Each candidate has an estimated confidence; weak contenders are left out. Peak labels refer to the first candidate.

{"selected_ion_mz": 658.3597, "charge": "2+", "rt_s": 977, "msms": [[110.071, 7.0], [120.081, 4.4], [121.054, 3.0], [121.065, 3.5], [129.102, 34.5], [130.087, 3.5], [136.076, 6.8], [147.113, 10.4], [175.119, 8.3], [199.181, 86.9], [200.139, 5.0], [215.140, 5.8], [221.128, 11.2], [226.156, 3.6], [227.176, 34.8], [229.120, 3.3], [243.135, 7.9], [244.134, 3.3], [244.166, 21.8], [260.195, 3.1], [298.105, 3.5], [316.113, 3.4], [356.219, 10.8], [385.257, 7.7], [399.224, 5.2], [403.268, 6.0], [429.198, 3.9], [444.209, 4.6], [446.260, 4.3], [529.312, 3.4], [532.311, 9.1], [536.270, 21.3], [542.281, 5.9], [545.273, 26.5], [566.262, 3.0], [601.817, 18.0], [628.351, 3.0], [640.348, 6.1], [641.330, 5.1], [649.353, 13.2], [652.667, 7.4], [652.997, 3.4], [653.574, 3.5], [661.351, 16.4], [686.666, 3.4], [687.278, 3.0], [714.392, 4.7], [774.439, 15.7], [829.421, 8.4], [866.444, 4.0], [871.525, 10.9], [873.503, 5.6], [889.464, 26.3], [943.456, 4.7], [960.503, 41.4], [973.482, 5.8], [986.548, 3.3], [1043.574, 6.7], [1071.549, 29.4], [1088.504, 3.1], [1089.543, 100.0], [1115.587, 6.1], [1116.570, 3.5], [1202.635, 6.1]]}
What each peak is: 147.113 y1 +K; 403.268 y3 +QK; 532.311 y4 +E; 661.351 y5 +E; 774.439 y6 +I; 889.464 y7 +D; 960.503 y8 +A; 1089.543 y9 +E; 545.273 y9(2+); 1202.635 y10 +I; 601.817 y10(2+); 227.176 b2 +LI; 356.219 b3 +E; 542.281 b5 +AD; 129.102 y1-H2O; 130.087 y1-NH3; 385.257 y3-H2O; 536.270 y9-H2O(2+); 199.181 a2; 649.353 p-H2O(2+); 215.140 IE-CO internal; 229.120 DI internal; 243.135 IE internal; 298.105 EAD-H2O internal; 316.113 EAD internal; 429.198 IEAD internal
Best hit: LIEADIEEQKK (confidence 0.99)
Mods: none
Calculated monoisotopic mass: 1314.7031 Da
Precursor mass error: +1.3 ppm
Cleavages seen: 9 of 10
Measured neutral mass: 1314.705 Da
Specificity: one end was not made by the enzyme
Order not fixed by the main ion series: Q9-K10

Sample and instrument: The study's record names Cellulophaga lytica and Pseudosulfitobacter pseudonitzschiae. Cells harvested from RMAR agar plates, lysed in SDS/DTT buffer by sonication, digested using protein aggregation capture on microparticles; nano-LC (nLC1000) Orbitrap Exploris 480 data-dependent MS/MS, label-free quantification with MaxQuant. The protein sample was treated with trypsin for digestion. Fragment spectra were generated by HCD and measured on Orbitrap Exploris 480.